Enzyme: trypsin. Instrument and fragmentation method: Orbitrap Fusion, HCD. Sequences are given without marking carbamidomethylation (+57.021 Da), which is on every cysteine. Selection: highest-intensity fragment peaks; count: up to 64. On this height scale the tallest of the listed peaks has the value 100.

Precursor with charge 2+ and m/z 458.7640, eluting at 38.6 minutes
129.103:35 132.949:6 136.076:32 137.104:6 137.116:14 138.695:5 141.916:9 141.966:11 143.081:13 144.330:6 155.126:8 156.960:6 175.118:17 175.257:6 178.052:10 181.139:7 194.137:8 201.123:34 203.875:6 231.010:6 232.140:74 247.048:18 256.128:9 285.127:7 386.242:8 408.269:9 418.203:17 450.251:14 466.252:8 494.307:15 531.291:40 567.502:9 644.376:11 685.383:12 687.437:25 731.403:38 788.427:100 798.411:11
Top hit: KGSLLADGR
P(correct): 99%
Formula: C38H69N13O13
Calculated monoisotopic mass: 915.5138 Da
Intensity explained: 56%
Cleavages seen: 7 of 8
Measured neutral mass: 915.513 Da
Order not shown by the fragments: A6-D7
Peak assignments: 175.118 -> y1; 201.123 -> int. SL; 232.140 -> y2; 256.128 -> b3-17; 386.242 -> b4; 418.203 -> y4; 450.251 -> p-17^2+; 531.291 -> y5; 644.376 -> y6; 685.383 -> b7; 731.403 -> y7; 788.427 -> y8